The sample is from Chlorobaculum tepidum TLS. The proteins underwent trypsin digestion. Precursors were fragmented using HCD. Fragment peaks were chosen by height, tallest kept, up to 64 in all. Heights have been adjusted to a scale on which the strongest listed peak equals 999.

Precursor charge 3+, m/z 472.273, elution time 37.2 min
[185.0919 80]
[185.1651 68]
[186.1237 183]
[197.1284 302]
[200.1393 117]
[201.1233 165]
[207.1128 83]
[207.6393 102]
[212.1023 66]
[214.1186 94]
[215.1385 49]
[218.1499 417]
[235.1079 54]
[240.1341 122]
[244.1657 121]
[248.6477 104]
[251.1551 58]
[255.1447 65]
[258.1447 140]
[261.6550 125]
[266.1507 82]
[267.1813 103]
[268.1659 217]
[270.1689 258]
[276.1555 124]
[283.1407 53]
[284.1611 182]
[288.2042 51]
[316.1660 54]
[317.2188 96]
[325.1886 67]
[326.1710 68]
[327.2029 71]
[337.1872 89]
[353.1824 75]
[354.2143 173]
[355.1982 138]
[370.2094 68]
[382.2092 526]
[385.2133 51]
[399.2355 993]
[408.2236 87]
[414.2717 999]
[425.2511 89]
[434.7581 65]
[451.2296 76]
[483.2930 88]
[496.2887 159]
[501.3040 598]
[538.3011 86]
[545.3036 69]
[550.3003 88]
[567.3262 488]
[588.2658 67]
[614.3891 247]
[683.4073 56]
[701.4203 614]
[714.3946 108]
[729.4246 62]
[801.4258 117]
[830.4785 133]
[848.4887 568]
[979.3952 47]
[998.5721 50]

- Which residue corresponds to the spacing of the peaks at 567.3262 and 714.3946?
  It works out to 147.0684, which fits phenylalanine (F) (residue mass 147.0684).

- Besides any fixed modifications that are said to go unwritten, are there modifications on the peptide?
  The answer is no.

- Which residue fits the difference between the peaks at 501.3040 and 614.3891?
  Here the gap is 113.0851, a match for leucine or isoleucine (L/I) with its residue mass of 113.0841.

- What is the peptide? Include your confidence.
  {"GKVNPAFSLSPVAK": 0.99}

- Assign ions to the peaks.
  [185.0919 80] [internal-SP]
[185.1651 68] [none]
[186.1237 183] [b2+]
[197.1284 302] [internal-PV]
[200.1393 117] [y2-H2O+]
[201.1233 165] [y2-NH3+]
[207.1128 83] [internal-FS-CO]
[207.6393 102] [y4++]
[212.1023 66] [internal-NP]
[214.1186 94] [internal-VN]
[215.1385 49] [none]
[218.1499 417] [y2+]
[235.1079 54] [internal-FS]
[240.1341 122] [b5-NH3++]
[244.1657 121] [none]
[248.6477 104] [b5++]
[251.1551 58] [y5++]
[255.1447 65] [none]
[258.1447 140] [none]
[261.6550 125] [none]
[266.1507 82] [internal-SPV-H2O]
[267.1813 103] [b3-H2O+]
[268.1659 217] [b3-NH3+]
[270.1689 258] [none]
[276.1555 124] [none]
[283.1407 53] [internal-NPA]
[284.1611 182] [internal-SPV]
[288.2042 51] [none]
[316.1660 54] [internal-PAF]
[317.2188 96] [y3+]
[325.1886 67] [none]
[326.1710 68] [none]
[327.2029 71] [none]
[337.1872 89] [none]
[353.1824 75] [none]
[354.2143 173] [none]
[355.1982 138] [internal-SPVA]
[370.2094 68] [none]
[382.2092 526] [b4-NH3+]
[385.2133 51] [none]
[399.2355 993] [b4+]
[408.2236 87] [none]
[414.2717 999] [y4+]
[425.2511 89] [none]
[434.7581 65] [none]
[451.2296 76] [none]
[483.2930 88] [y5-H2O+]
[496.2887 159] [b5+]
[501.3040 598] [y5+]
[538.3011 86] [none]
[545.3036 69] [none]
[550.3003 88] [b6-NH3+]
[567.3262 488] [b6+]
[588.2658 67] [none]
[614.3891 247] [y6+]
[683.4073 56] [y7-H2O+]
[701.4203 614] [y7+]
[714.3946 108] [b7+]
[729.4246 62] [none]
[801.4258 117] [b8+]
[830.4785 133] [y8-H2O+]
[848.4887 568] [y8+]
[979.3952 47] [none]
[998.5721 50] [y10-H2O+]

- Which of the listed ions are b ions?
  b2, b4, b5, b6, b7 and b8.

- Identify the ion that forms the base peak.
  The peak at m/z 414.2717 is the ion y4+, which here means the last 4 residues (PVAK), charge 1+.

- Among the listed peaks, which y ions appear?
  y2, y3, y4, y5, y6, y7 and y8.

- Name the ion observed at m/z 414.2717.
  The ion at m/z 414.2717 is y4+, corresponding to the last 4 residues (PVAK), charge 1+.